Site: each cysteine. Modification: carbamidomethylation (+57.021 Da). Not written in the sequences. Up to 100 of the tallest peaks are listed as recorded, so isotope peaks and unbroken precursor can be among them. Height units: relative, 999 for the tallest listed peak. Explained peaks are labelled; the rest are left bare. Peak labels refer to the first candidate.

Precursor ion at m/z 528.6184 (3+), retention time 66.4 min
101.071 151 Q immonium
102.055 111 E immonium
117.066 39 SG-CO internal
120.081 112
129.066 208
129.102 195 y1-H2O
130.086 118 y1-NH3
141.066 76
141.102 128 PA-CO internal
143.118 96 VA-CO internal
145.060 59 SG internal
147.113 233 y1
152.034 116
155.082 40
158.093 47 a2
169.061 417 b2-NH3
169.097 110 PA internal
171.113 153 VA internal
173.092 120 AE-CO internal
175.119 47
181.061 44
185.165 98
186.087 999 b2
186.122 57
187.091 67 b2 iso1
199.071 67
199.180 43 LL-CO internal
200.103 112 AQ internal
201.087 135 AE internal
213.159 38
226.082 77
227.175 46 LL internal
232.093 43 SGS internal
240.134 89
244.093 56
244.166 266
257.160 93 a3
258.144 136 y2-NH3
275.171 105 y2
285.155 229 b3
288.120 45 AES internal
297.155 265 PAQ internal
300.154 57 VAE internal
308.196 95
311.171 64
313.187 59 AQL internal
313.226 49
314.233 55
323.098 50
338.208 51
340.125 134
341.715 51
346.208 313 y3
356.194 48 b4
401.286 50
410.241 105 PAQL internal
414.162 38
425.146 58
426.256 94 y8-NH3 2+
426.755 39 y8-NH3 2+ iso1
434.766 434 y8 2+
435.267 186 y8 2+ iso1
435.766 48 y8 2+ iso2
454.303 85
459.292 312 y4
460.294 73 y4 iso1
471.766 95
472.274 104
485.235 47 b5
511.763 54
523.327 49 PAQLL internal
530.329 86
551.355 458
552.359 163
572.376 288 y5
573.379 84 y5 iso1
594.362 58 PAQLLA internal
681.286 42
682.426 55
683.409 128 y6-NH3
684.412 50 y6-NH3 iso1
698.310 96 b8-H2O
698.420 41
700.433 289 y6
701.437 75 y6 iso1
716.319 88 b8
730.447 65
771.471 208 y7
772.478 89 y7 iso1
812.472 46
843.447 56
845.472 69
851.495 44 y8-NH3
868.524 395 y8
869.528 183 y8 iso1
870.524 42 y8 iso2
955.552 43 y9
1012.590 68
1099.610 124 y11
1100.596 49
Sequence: GQVAESGSPAQLLAQK
Confidence in the match: 99%
Close rivals: none close
PTMs: none
Formula: C67H114N20O24
Monoisotopic mass: 1582.8315 Da
Precursor error: +1.2 ppm
Explained intensity: 70%
Cleavages seen: 13 of 15
Protein: ATP-binding cassette sub-family C member 6 (ABCC6, O95255)
Location: 1475-1490
Organism: Homo sapiens
Order taken from the database: G1-Q2, S6-G7

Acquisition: The origin of the sample is Homo sapiens. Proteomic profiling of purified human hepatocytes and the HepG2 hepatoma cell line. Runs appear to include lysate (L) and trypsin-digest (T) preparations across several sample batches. Experimental condition: method: Q Exactive, LC-MS/MS. The sample was digested using trypsin. Fragmented by HCD.